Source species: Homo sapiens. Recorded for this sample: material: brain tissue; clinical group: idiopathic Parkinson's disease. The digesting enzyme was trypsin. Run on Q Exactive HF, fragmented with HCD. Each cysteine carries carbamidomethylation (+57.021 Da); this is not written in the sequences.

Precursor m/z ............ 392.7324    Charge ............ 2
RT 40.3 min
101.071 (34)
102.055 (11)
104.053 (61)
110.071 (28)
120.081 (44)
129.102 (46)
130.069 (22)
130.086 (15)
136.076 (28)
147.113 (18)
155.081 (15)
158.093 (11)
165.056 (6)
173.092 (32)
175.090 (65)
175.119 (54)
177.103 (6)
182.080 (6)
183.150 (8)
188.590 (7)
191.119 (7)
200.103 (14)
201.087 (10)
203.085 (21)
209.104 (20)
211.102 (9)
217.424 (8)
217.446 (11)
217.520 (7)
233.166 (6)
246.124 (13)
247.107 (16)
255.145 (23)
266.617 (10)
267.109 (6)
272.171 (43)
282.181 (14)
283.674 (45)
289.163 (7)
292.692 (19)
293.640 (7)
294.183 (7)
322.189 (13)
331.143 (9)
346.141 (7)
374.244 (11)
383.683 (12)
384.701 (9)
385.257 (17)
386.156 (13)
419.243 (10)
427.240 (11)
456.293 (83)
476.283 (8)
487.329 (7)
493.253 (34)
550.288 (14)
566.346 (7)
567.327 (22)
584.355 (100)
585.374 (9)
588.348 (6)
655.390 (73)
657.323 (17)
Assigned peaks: 102.055 -> imm E, 129.102 -> y1-H2O, 130.086 -> y1-NH3, 147.113 -> y1, 173.092 -> a2, 201.087 -> b2, 292.692 -> y6^2, 374.244 -> y4, 487.329 -> y5
Candidates, best first: {"AEPLAVGK": 0.90}
PTMs: none | Formula: C35H61N9O11 | Calculated mass: 783.4491 Da | Precursor error: +1.5 ppm | Share of listed intensity explained: 13% | Bonds covered: 4 of 7 | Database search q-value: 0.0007 | Source protein: G protein-regulated inducer of neurite outgrowth 1 (GPRIN1, Q7Z2K8) | Position in protein: 543-550 | Stretches of unproven order: A1-E2, A5-G7
Likely co-fragmented peptide: MAQALPR, 2+, precursor 393.72. Ions: 175.119 -> y1, 203.085 -> b2, 272.171 -> y2, 331.143 -> b3, 385.257 -> y3, 456.293 -> y4, 584.355 -> y5, 655.390 -> y6